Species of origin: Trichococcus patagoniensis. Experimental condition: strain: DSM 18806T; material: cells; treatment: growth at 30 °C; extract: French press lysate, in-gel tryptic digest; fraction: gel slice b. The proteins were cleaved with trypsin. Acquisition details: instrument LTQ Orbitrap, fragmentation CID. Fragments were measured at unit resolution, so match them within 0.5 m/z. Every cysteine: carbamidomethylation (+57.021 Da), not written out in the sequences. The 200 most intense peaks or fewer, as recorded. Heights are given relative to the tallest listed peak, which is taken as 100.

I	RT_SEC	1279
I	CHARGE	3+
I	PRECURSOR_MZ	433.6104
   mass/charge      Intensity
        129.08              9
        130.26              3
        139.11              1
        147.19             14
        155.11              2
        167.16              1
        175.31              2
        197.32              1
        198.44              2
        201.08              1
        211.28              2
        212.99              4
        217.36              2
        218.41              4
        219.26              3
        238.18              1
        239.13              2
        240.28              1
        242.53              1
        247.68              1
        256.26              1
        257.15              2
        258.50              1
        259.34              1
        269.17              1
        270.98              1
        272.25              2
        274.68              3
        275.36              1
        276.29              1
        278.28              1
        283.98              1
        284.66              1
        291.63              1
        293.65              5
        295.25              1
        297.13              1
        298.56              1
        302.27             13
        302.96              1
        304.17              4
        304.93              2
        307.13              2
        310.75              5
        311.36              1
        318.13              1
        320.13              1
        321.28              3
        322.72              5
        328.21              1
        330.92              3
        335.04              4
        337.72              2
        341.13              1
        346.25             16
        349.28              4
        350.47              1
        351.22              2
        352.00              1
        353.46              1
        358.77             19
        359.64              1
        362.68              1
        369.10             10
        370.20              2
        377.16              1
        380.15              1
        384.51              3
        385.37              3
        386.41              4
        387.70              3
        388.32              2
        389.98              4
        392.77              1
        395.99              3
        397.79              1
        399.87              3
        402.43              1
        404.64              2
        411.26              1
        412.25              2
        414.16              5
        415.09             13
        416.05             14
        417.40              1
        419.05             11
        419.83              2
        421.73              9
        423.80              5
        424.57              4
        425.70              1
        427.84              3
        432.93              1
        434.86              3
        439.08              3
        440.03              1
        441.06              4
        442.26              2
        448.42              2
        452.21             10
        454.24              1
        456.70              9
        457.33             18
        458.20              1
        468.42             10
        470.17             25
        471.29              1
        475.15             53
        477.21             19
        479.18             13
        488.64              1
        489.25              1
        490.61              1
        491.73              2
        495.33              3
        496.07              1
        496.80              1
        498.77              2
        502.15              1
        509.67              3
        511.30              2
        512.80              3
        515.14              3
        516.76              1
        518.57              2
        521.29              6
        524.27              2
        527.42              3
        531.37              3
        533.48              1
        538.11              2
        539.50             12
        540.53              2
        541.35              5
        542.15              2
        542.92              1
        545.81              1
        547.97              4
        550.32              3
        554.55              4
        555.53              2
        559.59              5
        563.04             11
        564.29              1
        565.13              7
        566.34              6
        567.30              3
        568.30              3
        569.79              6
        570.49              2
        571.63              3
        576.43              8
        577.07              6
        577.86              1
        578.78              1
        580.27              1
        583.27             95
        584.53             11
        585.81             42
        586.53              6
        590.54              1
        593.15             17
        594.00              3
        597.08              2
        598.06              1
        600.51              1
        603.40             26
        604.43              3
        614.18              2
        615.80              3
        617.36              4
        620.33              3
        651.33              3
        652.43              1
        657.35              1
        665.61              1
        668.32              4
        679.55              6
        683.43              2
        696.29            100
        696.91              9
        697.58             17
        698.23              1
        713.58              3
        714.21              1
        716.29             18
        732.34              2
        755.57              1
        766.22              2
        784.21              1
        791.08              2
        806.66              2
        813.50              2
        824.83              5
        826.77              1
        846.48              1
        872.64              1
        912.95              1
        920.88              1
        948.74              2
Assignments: y1 at 147.19, y4 at 346.25, y5 at 475.15, y6 at 603.40, y6++ at 302.27, y7 at 716.29, y7++ at 358.77, y8++ at 415.09, b3 at 369.10, b4 at 470.17, b5 at 583.27, b6 at 696.29, b8++ at 477.21, y9-H2O++ at 456.70, b4-H2O at 452.21, b8-H2O++ at 468.42, a1 or y1-H2O at 129.08, b3 isotope at 370.20, b4 isotope at 471.29, y6 isotope at 604.43
Hits:
* RIVTLLKEAGAK [99%]
Modified residues: none | Molecular formula: C58H107N17O16 | Error: +0.9 ppm | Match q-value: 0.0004 | Precursor neutral mass: 1297.809 Da | Order taken from the database: R1-V3, A9-A11